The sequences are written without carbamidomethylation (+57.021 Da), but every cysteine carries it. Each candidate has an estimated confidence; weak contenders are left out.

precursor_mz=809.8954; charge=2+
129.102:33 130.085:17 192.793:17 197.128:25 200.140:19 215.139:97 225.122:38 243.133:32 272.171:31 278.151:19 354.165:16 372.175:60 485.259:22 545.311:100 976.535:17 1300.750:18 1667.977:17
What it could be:
1. EIEIAQNEM(+15.99)PGLMK [probable, 90%]
Modifications: oxidation on M9
Molecular formula: C68H115N17O24S2
Share of listed intensity explained: 75%
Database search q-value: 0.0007
Protein: Adenosylhomocysteinase (TRIADDRAFT_63278, B3RVD8)
Position in protein: 21-34
Precursor neutral mass: 1617.776 Da
Stretches of unproven order: E1-I2, A5-M9, P10-L12, M13-K14
Peaks accounted for:
- y1-18, 129.102
- y1-17, 130.085
- a2, 215.139
- b2-18, 225.122
- b2, 243.133
- y2, 278.151
- b3-18, 354.165
- b3, 372.175
- b4, 485.259
- y5, 545.311

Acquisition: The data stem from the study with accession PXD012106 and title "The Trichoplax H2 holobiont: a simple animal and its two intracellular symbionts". The sample under study is from Trichoplax sp. H2. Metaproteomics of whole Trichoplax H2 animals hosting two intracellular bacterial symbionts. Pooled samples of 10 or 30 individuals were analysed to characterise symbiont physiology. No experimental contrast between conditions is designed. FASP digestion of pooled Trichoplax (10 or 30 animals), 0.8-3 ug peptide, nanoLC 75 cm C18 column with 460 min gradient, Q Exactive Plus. The sample: material: whole animals. Cleaved with trypsin. The data were collected using HCD fragmentation.